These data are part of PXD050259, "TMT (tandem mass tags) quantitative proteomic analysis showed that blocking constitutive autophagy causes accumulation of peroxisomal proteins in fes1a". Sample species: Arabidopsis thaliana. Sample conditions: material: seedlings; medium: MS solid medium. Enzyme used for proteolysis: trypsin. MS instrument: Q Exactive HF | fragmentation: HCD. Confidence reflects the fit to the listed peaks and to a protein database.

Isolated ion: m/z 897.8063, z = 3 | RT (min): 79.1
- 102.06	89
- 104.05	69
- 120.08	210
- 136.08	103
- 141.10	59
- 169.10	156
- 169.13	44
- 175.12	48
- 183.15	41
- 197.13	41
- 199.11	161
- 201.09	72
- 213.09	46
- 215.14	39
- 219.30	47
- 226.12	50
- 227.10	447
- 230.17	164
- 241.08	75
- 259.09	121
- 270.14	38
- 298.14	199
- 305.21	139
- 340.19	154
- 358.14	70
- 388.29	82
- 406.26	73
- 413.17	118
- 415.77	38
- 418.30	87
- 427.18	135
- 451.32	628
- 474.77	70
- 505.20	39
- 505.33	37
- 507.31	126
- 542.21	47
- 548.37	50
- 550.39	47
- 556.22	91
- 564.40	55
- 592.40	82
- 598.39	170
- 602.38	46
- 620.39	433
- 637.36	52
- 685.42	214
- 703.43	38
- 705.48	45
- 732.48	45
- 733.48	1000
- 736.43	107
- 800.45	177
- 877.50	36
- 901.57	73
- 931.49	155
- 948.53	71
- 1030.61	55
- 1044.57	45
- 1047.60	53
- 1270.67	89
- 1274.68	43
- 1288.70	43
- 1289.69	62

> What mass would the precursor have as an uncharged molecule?
2690.397 Da, which is the difference m/z − 1.00728 multiplied by 3.

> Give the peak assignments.
b4 733.48; y1 451.32; PE internal 227.10; b3 620.39; y3 685.42; imm. F 120.08; PAE internal 298.14; y4 800.45; y2 598.39; PE-CO internal 199.11; PA internal 169.10; y5 931.49; PEI internal 340.19; whole tag 305.21; b2 507.31; PAED internal 413.17; imm. E 102.06; y8 1270.67; a3 592.40; b1 406.26; b6 901.57; AE internal 201.09; imm. M 104.05; PA-CO internal 141.10; b7 1030.61; PAEDE internal 542.21; b3-H2O 602.38; y6 1044.57; a4 705.48; b9 1274.68; TI-H2O internal 197.13; TI internal 215.14

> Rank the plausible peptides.
  (tmtpro)-TTILPAEDEM(ox)PEIMDSFK(tmtpro): 0.90

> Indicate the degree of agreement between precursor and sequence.
Expected m/z 897.7966; deviation +10.8 ppm.

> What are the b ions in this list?
b1, b2, b3, b4, b6, b7 and b9.

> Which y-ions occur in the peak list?
y1, y2, y3, y4, y5, y6 and y8.

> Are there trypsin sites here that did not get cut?
None were missed.